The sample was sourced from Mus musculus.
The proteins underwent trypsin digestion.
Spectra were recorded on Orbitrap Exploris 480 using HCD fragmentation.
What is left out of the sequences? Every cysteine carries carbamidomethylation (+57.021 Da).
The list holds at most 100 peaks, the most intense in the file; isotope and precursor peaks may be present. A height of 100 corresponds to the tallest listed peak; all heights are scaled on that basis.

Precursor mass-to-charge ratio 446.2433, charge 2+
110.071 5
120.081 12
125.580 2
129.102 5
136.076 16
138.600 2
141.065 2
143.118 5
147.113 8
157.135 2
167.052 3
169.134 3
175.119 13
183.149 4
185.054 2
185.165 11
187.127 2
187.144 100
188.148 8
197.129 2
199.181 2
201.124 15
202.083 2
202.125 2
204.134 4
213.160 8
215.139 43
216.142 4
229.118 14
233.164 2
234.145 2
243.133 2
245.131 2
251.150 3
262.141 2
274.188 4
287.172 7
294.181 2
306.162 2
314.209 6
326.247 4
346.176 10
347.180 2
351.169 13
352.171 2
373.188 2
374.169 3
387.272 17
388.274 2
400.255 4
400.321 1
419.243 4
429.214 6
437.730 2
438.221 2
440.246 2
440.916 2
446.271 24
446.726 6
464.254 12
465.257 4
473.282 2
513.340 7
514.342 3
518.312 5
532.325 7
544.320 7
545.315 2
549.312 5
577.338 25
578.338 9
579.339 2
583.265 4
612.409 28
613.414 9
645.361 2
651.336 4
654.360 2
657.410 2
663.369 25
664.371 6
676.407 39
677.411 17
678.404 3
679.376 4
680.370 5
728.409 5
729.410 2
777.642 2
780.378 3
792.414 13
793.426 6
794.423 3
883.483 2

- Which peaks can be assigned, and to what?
  175.119: y1+
201.124: a2+
202.125: a2+ isotope
229.118: b2+
306.162: y2+
419.243: y3+
437.730: p-NH3++
532.325: y4+
663.369: y5+
664.371: y5+ isotope
792.414: y6+

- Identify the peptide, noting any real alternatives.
  VEMLIMR 99%

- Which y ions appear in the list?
  y1, y2, y3, y4, y5 and y6.

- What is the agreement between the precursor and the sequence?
  A theoretical m/z of 446.2432 puts the error at +0.3 ppm.

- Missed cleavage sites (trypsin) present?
  No.

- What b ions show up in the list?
  b2.